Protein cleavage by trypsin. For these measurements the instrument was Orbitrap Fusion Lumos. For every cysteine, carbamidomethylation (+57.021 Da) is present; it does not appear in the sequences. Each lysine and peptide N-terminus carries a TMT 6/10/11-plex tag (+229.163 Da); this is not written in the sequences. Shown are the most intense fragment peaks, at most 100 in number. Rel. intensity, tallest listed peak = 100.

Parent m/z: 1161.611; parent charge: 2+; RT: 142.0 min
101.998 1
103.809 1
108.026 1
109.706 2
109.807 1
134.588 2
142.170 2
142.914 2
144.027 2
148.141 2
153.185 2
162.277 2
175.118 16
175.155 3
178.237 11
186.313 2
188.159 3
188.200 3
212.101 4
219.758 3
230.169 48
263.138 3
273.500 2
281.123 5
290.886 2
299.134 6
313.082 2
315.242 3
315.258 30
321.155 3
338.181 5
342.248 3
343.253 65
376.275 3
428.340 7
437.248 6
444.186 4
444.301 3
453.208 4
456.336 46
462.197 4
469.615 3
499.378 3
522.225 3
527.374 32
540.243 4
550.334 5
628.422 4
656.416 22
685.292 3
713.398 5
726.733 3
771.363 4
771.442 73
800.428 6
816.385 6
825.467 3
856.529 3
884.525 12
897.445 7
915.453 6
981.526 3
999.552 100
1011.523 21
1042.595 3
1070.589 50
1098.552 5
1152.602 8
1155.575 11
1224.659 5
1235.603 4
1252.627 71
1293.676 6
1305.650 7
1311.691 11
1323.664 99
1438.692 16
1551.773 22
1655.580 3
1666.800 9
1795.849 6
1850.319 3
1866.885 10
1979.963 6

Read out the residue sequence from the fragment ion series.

Converting the precursor at m/z 1161.611 (2+) to neutral mass gives 2321.207 Da.

We read the y series from the C-terminus, starting from water plus a proton (19.018):
y1 175.118: +156.100 = R
y2 338.181: +163.063 = Y
y3 437.248: +99.067 = V
y4 550.334: +113.086 = L/I
y5 713.398: +163.064 = Y
y6 800.428: +87.030 = S
y8 1011.523: +211.095 = a gap that may be N + P (this step gives no order)
y9 1098.552: +87.029 = S
y10 1155.575: +57.023 = G
y11 1252.627: +97.052 = P
y12 1323.664: +71.037 = A
y13 1438.692: +115.028 = D
y14 1551.773: +113.081 = L/I
y15 1666.800: +115.027 = D
y16 1795.849: +129.049 = E
y17 1866.885: +71.036 = A
y18 1979.963: +113.078 = L/I
Subtract the last y ion from the whole peptide (MH+): 342.25 = L/I with the terminal +229.16

b ions, from the N-terminus, starting at a proton (1.007):
b1 343.253: +342.246 = L/I with the terminal +229.16
b2 456.336: +113.083 = L/I
b3 527.374: +71.038 = A
b4 656.416: +129.042 = E
b5 771.442: +115.026 = D
b6 884.525: +113.083 = L/I
b7 999.552: +115.027 = D
b8 1070.589: +71.037 = A
b10 1224.659: +154.070 = a gap that may be G + P (this step gives no order)
b11 1311.691: +87.032 = S

What the steps support is LLAEDLDAPGS{211.095}SYLVYR; they leave the rest open. Read L as L or I.

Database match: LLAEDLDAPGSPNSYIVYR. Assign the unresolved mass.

Gap 211.095 -> PN (211.096)
The peptide's calculated mass is 2321.211 Da.

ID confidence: confident, 99%
Fragment assignments:
y1: 175.118
y2: 338.181
y3: 437.248
y4: 550.334
y5: 713.398
y6: 800.428
y8: 1011.523
y9: 1098.552
y10: 1155.575
y11: 1252.627
y12: 1323.664
y13: 1438.692
y14: 1551.773
y15: 1666.800
y16: 1795.849
y17: 1866.885
y18: 1979.963
b1: 343.253
b2: 456.336
b3: 527.374
b4: 656.416
b5: 771.442
b6: 884.525
b7: 999.552
b8: 1070.589
b10: 1224.659
b11: 1311.691
y2-NH3: 321.155
y7-NH3: 897.445
y11-NH3: 1235.603
y12-H2O: 1305.650
b11-H2O: 1293.676
a1: 315.258
a2: 428.340
a3: 499.378
a4: 628.422
a6: 856.529
a8: 1042.595
parent-H2O(2+): 1152.602
int PN: 212.101
int VY: 263.138
int SPN-H2O: 281.123
int SPN: 299.134
int PGSPN: 453.208
int PNSY: 462.197
int PGSPNS: 540.243
tag ion: 230.169